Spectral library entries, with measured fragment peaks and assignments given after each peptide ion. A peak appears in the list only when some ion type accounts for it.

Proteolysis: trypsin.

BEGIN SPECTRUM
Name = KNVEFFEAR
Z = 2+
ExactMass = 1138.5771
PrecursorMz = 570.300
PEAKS
84.0793 -> 100 immonium K-NH3 / 798.3972 -> 65 y6+ / 158.0881 -> 50 y1-NH3+ / 175.1129 -> 50 y1+ / 246.1568 -> 50 y2+ / 897.4669 -> 43 y7+ / 120.0781 -> 36 immonium F / 84.0434 -> 36 immonium E-H2O / 226.1187 -> 29 b2-NH3+ / 669.3401 -> 29 y5+
342.2120 -> 21 b3+ / 1011.5024 -> 14 y8+
END SPECTRUM
Confidence in the match: near certain